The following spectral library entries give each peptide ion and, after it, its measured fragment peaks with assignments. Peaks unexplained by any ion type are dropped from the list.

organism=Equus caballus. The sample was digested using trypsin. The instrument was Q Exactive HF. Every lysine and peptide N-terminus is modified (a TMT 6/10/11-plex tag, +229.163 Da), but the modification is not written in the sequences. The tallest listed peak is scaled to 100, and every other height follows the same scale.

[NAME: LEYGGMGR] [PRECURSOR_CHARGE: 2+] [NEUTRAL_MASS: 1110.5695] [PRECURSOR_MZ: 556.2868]
mass | Relative | ion
112.0871 | 10.2 | immonium R-NH3
136.0756 | 15.9 | immonium Y
157.1081 | 2.8 | y1-H2O
158.0923 | 26.2 | y1-NH3
175.1188 | 40.7 | y1
215.1138 | 22.1 | y2-NH3
230.1700 | 100.0 | cleaved tag
232.1402 | 6.7 | y2
278.1130 | 4.5 | internal-YGG
315.2589 | 19.1 | a1
343.2538 | 27.1 | b1
346.1540 | 3.7 | y3-NH3
363.1814 | 2.4 | y3
403.1753 | 4.1 | y4-NH3
420.2019 | 3.1 | y4
444.3017 | 6.6 | a2
460.1969 | 5.0 | y5-NH3
472.2964 | 21.7 | b2
477.2229 | 8.6 | y5
607.3641 | 3.4 | a3
623.2588 | 4.5 | y6-NH3
635.3597 | 8.5 | b3
640.2867 | 29.1 | y6
692.3810 | 11.2 | b4
721.4076 | 6.1 | a5
749.4025 | 42.8 | b5
751.3176 | 4.7 | y7-H2O
769.3303 | 17.2 | y7
852.4468 | 9.9 | a6
880.4415 | 6.6 | b6
937.4662 | 3.1 | b7
$$$$
Chance of being right: 99%

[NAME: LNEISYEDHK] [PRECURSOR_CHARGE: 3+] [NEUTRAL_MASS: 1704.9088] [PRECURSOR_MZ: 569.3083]
mass | Relative | ion
110.0717 | 65.3 | immonium H
136.0758 | 95.0 | immonium Y
201.1233 | 3.3 | internal-IS
216.0977 | 3.7 | internal-NE-CO
223.1075 | 12.8 | internal-SY-CO
225.0982 | 5.5 | internal-DH-CO
230.1702 | 99.4 | cleaved tag
244.0925 | 5.6 | internal-NE
251.1023 | 5.6 | internal-SY
253.0928 | 8.3 | internal-DH
257.1710 | 37.7 | y2++
305.6786 | 6.0 | y3-H2O++
314.6846 | 12.0 | y3++
315.2590 | 8.1 | a1
343.2542 | 16.4 | b1
357.1772 | 2.7 | internal-NEI
359.2491 | 4.0 | y1-NH3
370.2003 | 5.4 | y4-H2O++
376.2757 | 93.1 | y1
379.2060 | 4.6 | y4++
429.3016 | 3.4 | a2
457.2969 | 29.9 | b2
460.7374 | 3.9 | y5++
513.3350 | 57.7 | y2
558.3452 | 27.4 | a3
563.3069 | 5.3 | precursor-H2O+++
586.3397 | 100.0 | b3
628.3613 | 24.2 | y3
671.4278 | 8.1 | a4
699.4240 | 33.9 | b4
739.3929 | 6.5 | y4-H2O
757.4045 | 16.5 | y4
758.4587 | 2.4 | a5
768.4448 | 22.2 | b5-H2O
786.4553 | 39.7 | b5
920.4688 | 8.7 | y5
921.5271 | 4.4 | a6
931.5055 | 4.2 | b6-H2O
949.5194 | 5.1 | b6
989.4869 | 3.2 | y6-H2O
1007.5005 | 8.2 | y6
1078.5640 | 4.2 | b7
1193.5890 | 9.9 | b8
$$$$
Chance of being right: 99%

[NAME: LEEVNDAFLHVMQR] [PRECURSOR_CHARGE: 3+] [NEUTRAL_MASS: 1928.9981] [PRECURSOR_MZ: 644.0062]
mass | Relative | ion
110.0716 | 38.5 | immonium H
112.0873 | 2.7 | immonium R-NH3
120.0810 | 100.0 | immonium F
158.0924 | 3.0 | y1-NH3
175.1188 | 26.1 | y1
209.1396 | 7.9 | internal-HV-CO
214.1186 | 6.2 | internal-VN
230.0768 | 7.7 | internal-ND
230.1700 | 30.4 | cleaved tag
237.1344 | 8.6 | internal-HV
251.1499 | 7.0 | internal-LH
267.1490 | 2.3 | y4++
286.1507 | 5.4 | y2-NH3
303.1770 | 3.6 | y2
315.2592 | 3.4 | a1
325.1501 | 3.5 | internal-EVN-H2O
329.1451 | 2.4 | internal-VND
335.6758 | 21.2 | y5++
343.1610 | 12.7 | internal-EVN
343.2542 | 6.4 | b1
350.2184 | 2.8 | internal-LHV
368.1747 | 2.6 | internal-HVM
392.2177 | 2.4 | y6++
398.2185 | 3.5 | internal-FLH
417.1910 | 3.8 | y3-NH3
434.2177 | 18.7 | y3
472.2965 | 14.2 | b2
533.2862 | 31.8 | y4
573.3452 | 6.7 | a3
601.3388 | 42.8 | b3
653.3188 | 4.8 | y5-NH3
670.3449 | 38.3 | y5
672.4128 | 2.7 | a4
700.4070 | 24.5 | b4
783.4290 | 21.5 | y6
814.4500 | 5.6 | b5
929.4774 | 36.3 | b6
972.5213 | 2.4 | a7
1000.5144 | 21.7 | b7
1116.5630 | 2.6 | y9
1119.5918 | 5.3 | a8
1147.5818 | 9.0 | b8
1230.6067 | 3.1 | y10
1260.6703 | 2.7 | b9
$$$$
Chance of being right: 99%

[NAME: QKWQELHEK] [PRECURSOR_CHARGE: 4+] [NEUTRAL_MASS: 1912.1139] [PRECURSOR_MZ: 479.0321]
mass | Relative | ion
110.0716 | 100.0 | immonium H
159.0918 | 4.2 | immonium W
223.1556 | 1.3 | internal-LH-CO
230.1702 | 33.7 | cleaved tag
239.1141 | 1.4 | internal-HE-CO
249.0983 | 1.4 | internal-HE-H2O
251.1504 | 1.8 | internal-LH
267.1087 | 2.6 | internal-HE
321.6921 | 10.1 | y3++
358.2287 | 2.7 | b1
358.2469 | 8.0 | b2++
376.2755 | 24.7 | y1
451.2862 | 7.6 | b3++
487.3073 | 3.7 | y2-H2O
505.3181 | 27.9 | y2
515.3165 | 14.9 | b4++
571.3240 | 1.6 | b5-NH3++
579.8373 | 28.5 | b5++
636.3803 | 4.6 | b6++
642.3774 | 8.5 | y3
$$$$
Chance of being right: 99%